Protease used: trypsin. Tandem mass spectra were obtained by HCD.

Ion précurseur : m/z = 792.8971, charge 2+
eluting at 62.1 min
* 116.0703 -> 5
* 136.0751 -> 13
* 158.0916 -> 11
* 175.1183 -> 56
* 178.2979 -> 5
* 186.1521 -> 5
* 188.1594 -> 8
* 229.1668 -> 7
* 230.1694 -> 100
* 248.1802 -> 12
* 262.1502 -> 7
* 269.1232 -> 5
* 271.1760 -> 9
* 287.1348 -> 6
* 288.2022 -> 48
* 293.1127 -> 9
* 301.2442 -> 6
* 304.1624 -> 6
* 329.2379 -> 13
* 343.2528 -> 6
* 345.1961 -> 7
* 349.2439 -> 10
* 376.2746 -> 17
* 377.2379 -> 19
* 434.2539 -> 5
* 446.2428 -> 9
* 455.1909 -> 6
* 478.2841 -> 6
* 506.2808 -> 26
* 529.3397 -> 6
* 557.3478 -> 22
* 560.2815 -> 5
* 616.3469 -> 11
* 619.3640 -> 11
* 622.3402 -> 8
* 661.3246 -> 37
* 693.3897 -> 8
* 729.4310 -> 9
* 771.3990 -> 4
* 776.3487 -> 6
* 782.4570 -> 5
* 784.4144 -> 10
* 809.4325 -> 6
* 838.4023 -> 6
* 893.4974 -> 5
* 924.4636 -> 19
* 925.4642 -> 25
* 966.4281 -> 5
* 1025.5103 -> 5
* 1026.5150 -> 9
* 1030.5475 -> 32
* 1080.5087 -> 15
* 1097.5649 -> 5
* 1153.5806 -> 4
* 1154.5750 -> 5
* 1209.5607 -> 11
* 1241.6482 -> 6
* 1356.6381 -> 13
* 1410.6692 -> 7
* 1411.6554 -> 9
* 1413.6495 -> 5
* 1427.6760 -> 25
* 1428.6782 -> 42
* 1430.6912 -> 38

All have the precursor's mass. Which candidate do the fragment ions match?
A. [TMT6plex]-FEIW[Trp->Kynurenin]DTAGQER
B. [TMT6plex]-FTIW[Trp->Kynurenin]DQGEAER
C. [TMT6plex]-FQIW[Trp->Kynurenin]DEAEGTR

Best fit: A
The counts of b and y ions that match are 14 for A, 5 for B and 4 for C.

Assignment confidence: fairly high, 90%
Ions assigned:
158.0916 → y(1)-NH3
175.1183 → y(1)
230.1694 → intact tag
287.1348 → y(2)-NH3
304.1624 → y(2)
349.2439 → a(1)
377.2379 → b(1)
478.2841 → a(2)
506.2808 → b(2)
560.2815 → y(5)
619.3640 → b(3)
661.3246 → y(6)
776.3487 → y(7)
809.4325 → b(4)
924.4636 → b(5)
966.4281 → y(8)
1025.5103 → b(6)
1153.5806 → b(8)
1154.5750 → b(8) iso1
1410.6692 → b(10)